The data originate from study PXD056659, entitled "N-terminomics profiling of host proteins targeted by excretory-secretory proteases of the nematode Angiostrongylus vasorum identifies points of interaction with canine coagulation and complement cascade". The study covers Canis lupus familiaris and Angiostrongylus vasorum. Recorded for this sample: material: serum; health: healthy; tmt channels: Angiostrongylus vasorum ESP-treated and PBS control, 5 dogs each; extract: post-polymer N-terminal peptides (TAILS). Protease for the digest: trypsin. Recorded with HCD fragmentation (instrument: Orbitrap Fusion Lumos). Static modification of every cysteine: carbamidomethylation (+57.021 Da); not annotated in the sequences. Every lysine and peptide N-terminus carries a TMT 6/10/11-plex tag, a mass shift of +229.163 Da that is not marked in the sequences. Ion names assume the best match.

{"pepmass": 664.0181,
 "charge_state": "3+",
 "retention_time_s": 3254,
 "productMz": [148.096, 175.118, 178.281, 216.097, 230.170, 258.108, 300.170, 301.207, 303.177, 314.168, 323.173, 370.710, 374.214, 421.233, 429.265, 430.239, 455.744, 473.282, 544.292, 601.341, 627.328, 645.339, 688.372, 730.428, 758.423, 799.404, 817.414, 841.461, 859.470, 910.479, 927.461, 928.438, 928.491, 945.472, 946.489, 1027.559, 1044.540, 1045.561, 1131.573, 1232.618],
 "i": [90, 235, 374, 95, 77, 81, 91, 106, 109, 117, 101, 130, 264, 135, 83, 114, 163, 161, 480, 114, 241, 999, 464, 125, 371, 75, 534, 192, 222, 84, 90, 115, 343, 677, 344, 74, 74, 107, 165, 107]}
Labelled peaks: y1 +R 175.118 | y2 +Q 303.177 | y3 +A 374.214 | y4 +V 473.282 | y5 +Q 601.341 | y6 +S 688.372 | y7 +E 817.414 | y8 +Q 945.472 | y9 +V 1044.540 | y10 +S 1131.573 | y11 +T 1232.618 | b1 +A 301.207 | b2 +Q 429.265 | b3 +D 544.292 | b4 +T 645.339 | b5 +L 758.423 | b6 +T 859.470 | b8 +SV 1045.561 | y7-H2O 799.404 | y8-H2O 927.461 | y8-NH3 928.438 | b4-H2O 627.328 | b6-H2O 841.461 | b7-H2O 928.491 | b8-H2O 1027.559 | a5 730.428 | int(SQ) 216.097 | int(QE) 258.108 | whole tag 230.170
Putative peptide: AQDTLTSVQESQVAQR
Est. probability: 99%
Modifications: only the fixed ones | Theoretical neutral mass: 1989.0330 Da | Precursor mass error: -0.3 ppm | Share of listed intensity explained: 80% | Cleavages seen: 15 of 15 | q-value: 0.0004 | Protein match: Apolipoprotein C-III (APOC3, P12279) | Observed mass: 1989.032 Da | Termini: one end was not made by the enzyme | Residues whose order the peaks leave open: none